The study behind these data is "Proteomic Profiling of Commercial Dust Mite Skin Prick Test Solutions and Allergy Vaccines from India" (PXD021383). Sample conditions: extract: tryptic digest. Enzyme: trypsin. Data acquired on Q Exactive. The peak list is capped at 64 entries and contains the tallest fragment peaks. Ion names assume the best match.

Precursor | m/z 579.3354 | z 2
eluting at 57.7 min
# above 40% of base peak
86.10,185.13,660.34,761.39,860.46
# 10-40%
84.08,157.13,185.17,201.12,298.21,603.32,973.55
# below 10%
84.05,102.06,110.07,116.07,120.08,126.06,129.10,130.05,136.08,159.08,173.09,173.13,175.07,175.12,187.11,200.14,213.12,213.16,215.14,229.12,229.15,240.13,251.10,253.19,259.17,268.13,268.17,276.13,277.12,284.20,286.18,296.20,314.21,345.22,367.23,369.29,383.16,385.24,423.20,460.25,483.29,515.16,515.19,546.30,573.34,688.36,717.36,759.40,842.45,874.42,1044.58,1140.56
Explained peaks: {"y1": 175.12, "y3": 345.22, "y6": 546.30, "y7": 603.32, "y8": 660.34, "y9": 761.39, "y10": 860.46, "y11": 973.55, "y12": 1044.58, "b2": 185.13, "b3": 298.21, "y10-H2O": 842.45, "a2": 157.13, "internal-TG": 159.08, "internal-VT-CO": 173.13, "internal-IV-CO": 185.17, "internal-VT": 201.12, "internal-IV": 213.16, "internal-AIV": 284.20, "internal-IVT-H2O": 296.20, "internal-IVT": 314.21, "internal-AIVT": 385.24, "imm(L/I)": 86.10}
Best candidate: IAIVTGGGSGIGR (confidence 99%)
Chemical formula: C49H88N16O16
Mass error: -0.1 ppm
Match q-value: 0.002
Observed mass: 1156.656 Da